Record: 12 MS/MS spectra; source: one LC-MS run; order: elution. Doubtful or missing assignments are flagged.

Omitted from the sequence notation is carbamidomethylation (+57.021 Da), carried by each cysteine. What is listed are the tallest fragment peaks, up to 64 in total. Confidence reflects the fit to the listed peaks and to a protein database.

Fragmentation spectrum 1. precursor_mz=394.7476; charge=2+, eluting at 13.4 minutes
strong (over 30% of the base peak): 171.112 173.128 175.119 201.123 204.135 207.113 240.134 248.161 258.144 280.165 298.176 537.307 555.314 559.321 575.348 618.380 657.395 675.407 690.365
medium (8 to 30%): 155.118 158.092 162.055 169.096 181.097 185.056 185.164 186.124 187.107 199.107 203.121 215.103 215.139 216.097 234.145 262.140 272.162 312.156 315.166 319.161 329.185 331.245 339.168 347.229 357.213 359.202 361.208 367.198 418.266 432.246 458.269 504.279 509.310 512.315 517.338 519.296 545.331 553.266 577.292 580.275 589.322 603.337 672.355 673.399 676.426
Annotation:
171.112  b_2
201.123  y_4-NH3++
248.161  y_2
272.162  b_3
347.229  y_3
418.266  y_4
517.338  y_5
618.380  y_6
657.395  y_7-H2O
675.407  y_7
ID: IGTVAVTK
Assignment confidence: 0.99
Runners-up: -

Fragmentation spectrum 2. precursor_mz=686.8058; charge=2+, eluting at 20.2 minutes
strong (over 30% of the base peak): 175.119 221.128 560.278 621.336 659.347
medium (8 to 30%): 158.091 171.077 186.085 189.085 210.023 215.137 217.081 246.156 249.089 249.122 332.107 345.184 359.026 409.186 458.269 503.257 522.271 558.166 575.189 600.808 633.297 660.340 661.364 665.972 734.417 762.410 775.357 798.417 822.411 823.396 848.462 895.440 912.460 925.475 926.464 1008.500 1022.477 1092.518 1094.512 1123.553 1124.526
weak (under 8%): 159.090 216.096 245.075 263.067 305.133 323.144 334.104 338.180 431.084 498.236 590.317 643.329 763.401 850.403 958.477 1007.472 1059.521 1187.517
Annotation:
158.091  y_1-NH3
175.119  y_1
189.085  a_2
217.081  b_2
332.107  b_3
409.186  y_3
458.269  y_4-CH4SO
522.271  y_4
558.166  b_5-NH3
575.189  b_5
621.336  y_5-CH4SO
734.417  y_6-CH4SO
798.417  y_6
848.462  y_7-CH4SO
895.440  y_7-NH3
912.460  y_7
ID: TDDENIYISM[Oxidation]R
Assignment confidence: 0.99
Runners-up: -

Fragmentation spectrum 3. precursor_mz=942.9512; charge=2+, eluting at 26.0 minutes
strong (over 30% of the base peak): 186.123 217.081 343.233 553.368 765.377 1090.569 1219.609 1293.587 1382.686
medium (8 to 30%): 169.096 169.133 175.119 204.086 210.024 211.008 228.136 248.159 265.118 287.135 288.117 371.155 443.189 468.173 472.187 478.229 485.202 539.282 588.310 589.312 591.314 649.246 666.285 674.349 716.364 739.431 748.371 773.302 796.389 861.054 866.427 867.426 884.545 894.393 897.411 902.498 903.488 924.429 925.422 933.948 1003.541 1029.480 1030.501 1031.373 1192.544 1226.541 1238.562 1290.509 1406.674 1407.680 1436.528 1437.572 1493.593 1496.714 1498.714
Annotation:
217.081  b_2
265.118  TY internal
287.135  ATN internal
288.117  b_3
343.233  y_3
371.155  b_4-H2O
485.202  b_5-H2O
553.368  y_5
649.246  b_6-NH3
739.431  y_7
902.498  y_8
933.948  p-H2O++
1003.541  y_9
1090.569  y_10
1219.609  y_11
1382.686  y_12
1496.714  y_13
ID: SEATNYESTYGEPIPVK
Assignment confidence: 0.99
Runners-up: -

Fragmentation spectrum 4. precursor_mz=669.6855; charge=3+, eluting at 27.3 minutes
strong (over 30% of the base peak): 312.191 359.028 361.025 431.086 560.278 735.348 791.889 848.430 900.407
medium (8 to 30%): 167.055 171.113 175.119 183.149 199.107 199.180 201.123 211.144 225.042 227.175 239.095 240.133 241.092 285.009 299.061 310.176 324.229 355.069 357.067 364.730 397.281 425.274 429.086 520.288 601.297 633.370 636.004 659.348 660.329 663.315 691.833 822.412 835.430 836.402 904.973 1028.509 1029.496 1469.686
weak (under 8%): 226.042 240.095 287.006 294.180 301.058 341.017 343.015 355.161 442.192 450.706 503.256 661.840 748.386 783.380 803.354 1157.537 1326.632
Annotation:
171.113  a_2
183.149  PL-CO internal
199.107  b_2
199.180  LI-CO internal
201.123  IS internal
211.144  PL internal
227.175  LI internal
294.180  b_3-H2O
310.176  y_2
312.191  b_3
324.229  PLI internal
355.161  GPAE internal
397.281  a_4
425.274  b_4
442.192  y_7-NH3++
450.706  y_7++
601.297  y_4
636.004  y_17+++
663.315  y_11++
691.833  y_12++
735.348  y_13++
783.380  y_14-NH3++
791.889  y_14++
803.354  y_6
848.430  y_15++
900.407  y_7
904.973  y_16++
1028.509  y_8
1157.537  y_9
1469.686  y_13
ID: TPLIISGPAEKPSDQYYK
Assignment confidence: 0.99
Runners-up: -

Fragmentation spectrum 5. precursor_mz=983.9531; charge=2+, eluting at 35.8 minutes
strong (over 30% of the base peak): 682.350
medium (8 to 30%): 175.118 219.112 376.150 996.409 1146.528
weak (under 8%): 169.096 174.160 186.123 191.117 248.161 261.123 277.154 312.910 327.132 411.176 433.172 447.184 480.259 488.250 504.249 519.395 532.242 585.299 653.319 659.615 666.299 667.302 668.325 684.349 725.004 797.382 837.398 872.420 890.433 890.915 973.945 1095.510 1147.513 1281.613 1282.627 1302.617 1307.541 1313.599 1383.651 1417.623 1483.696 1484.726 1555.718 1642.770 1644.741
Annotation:
169.096  AP internal
175.118  y_1
191.117  a_2
219.112  b_2
261.123  PY internal
376.150  PYD internal
433.172  PYDG internal
447.184  APYD internal
488.250  y_4
532.242  PYDGV internal
585.299  y_5
682.350  y_6
797.382  y_7
1146.528  y_9
1302.617  y_11
1417.623  y_12
ID: FAAPYDGVYWDPPPSER
Assignment confidence: 0.99
Runners-up: -

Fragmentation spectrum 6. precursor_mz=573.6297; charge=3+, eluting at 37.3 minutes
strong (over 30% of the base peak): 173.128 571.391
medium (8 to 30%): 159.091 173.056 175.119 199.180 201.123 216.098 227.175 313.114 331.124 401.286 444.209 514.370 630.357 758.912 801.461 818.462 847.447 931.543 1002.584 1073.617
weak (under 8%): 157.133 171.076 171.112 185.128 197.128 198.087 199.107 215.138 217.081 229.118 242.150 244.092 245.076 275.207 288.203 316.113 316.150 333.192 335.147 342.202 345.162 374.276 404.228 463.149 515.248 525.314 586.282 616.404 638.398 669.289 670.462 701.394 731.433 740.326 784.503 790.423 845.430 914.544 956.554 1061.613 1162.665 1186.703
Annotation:
173.056  b_2
216.098  a_3
244.092  b_3
525.314  y_5
630.357  y_11++
638.398  y_6
801.461  y_7
914.544  y_8
1061.613  y_9
1162.665  y_10
ID: DGATDPTFLYLAHGLK
Assignment confidence: 0.90
Runners-up: -

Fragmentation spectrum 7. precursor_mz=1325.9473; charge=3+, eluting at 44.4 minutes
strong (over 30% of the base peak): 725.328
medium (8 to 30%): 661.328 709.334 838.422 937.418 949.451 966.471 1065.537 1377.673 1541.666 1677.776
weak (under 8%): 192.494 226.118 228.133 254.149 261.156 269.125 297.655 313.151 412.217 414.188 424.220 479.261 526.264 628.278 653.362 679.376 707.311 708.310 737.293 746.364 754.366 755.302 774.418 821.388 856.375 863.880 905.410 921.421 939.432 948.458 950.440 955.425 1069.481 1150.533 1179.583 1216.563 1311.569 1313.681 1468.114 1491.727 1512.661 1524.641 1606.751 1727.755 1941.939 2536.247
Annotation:
228.133  NI internal
261.156  y_2
313.151  NPT internal
412.217  PTNV internal
424.220  y_3
628.278  y_5
653.362  PTNVQL internal
661.328  y_6-CH4SO
708.310  y_6-NH3
725.328  y_6
737.293  b_7-H2O
746.364  y_13++
755.302  b_7
774.418  y_7-CH4SO
821.388  y_7-NH3
838.422  y_7
937.418  b_9-H2O
949.451  y_8-NH3
955.425  b_9
966.471  y_8
1065.537  y_9
1069.481  b_10
1179.583  y_10
1311.569  b_12
1313.681  y_12-CH4SO
1377.673  y_12
1491.727  y_13
1524.641  b_14-NH3
1541.666  b_14
1606.751  y_14
1677.776  y_15
ID: M[Oxidation]GGTTQYTVNNQMVNATLMNIADNPTNVQLPGM[Oxidation]YNK
Assignment confidence: 0.90
Runners-up: -

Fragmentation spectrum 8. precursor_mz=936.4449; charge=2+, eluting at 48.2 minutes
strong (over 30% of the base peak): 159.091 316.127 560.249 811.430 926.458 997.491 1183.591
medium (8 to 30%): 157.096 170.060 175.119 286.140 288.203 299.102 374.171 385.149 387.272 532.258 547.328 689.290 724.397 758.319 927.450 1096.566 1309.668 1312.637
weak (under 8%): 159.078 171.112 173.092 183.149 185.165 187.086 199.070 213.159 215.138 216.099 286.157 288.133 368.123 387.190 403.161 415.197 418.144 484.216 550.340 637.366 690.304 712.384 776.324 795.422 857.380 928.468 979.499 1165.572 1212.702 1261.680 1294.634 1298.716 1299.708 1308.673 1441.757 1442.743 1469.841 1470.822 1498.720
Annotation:
159.091  imm(W)
171.112  VA internal
175.119  y_1
185.165  VI-CO internal
213.159  VI internal
286.140  VAD internal
286.157  VW internal
288.133  WE-CO internal
288.203  y_2
316.127  WE internal
374.171  b_3
385.149  WES-H2O internal
387.190  ESVA internal
387.272  y_3
403.161  WES internal
415.197  VWE internal
532.258  a_4
550.340  y_4
560.249  b_4
637.366  y_5
689.290  b_5
724.397  y_6
758.319  b_6-H2O
776.324  b_6
811.430  y_7
857.380  b_7-H2O
926.458  y_8
997.491  y_9
1096.566  y_10
1165.572  y_11-H2O
1183.591  y_11
1294.634  y_12-H2O
1312.637  y_12
1498.720  y_13
ID: [Gln->pyro-Glu]-QYVWESVADSSSYVIR
Assignment confidence: 0.99
Runners-up: -

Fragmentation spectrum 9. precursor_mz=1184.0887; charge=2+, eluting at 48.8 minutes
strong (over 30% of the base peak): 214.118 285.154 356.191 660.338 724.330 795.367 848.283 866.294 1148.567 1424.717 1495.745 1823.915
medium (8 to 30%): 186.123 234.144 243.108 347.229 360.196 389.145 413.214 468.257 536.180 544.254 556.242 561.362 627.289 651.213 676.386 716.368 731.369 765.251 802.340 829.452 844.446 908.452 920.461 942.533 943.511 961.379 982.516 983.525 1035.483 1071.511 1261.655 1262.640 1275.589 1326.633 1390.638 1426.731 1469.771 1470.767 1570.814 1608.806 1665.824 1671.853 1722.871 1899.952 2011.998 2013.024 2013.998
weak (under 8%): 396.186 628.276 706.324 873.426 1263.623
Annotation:
186.123  a_2
214.118  b_2
234.144  y_2
285.154  b_3
347.229  y_3
356.191  b_4
396.186  b_5-NH3
413.214  b_5
544.254  b_6
561.362  y_5
627.289  b_7-H2O
628.276  b_7-NH3
676.386  y_6
920.461  y_8
1035.483  y_9
1148.567  y_10
1261.655  y_11
1424.717  y_12
1495.745  y_13
1608.806  y_14
1722.871  y_16
1823.915  y_17
2011.998  y_19
ID: NVAAGMTGGLAYILDEDDTLISK
Assignment confidence: 0.99
Runners-up: -

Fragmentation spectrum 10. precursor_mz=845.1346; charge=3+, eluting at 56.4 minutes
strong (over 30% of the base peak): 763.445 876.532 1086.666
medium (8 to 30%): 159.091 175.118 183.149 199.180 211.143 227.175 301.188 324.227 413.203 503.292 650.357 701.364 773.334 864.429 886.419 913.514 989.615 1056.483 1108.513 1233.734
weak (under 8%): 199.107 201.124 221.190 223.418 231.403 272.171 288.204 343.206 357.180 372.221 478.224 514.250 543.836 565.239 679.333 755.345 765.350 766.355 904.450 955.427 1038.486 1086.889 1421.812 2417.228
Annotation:
175.118  y_1
183.149  IP-CO internal
199.107  PT internal
199.180  a_2
201.124  TV internal
211.143  IP internal
227.175  b_2
324.227  b_3
413.203  PTVD internal
503.292  y_4
514.250  PTVDT internal
543.836  y_9++
650.357  y_5
763.445  y_6
876.532  y_7
989.615  y_8
1086.666  y_9
1233.734  y_10
1421.812  y_12
ID: LIPTVDTSGDISTFPLIIFQVTR
Assignment confidence: 0.99
Runners-up: -

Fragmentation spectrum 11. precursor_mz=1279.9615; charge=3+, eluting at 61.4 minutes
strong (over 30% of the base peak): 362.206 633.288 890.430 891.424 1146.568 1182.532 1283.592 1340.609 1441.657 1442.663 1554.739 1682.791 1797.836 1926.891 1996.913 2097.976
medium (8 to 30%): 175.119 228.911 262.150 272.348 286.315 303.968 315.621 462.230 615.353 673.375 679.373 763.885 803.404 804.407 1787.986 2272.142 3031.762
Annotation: -
ID: no confident match

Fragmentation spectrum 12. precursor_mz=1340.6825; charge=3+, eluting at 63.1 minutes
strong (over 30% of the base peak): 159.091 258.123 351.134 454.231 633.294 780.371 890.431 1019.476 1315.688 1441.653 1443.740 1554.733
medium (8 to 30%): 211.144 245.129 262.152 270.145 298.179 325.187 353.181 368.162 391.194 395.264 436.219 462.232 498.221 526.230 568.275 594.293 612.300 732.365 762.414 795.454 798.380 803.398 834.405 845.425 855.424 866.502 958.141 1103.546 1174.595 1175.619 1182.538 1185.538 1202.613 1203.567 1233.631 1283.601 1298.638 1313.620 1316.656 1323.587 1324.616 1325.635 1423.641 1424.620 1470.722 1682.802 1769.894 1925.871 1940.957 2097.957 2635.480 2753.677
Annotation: -
ID: no reliable match

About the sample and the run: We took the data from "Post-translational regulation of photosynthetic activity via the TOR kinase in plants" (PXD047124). The sample material stems from Nicotiana benthamiana. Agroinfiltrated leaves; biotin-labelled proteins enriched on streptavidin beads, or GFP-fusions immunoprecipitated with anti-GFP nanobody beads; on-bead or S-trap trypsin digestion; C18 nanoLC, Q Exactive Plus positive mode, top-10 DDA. Experimental condition: material: leaf; treatment: biotin labelling; time: 30 min; extract: streptavidin enrichment of biotinylated proteins. Cleaved with trypsin. Peptides were fragmented with HCD.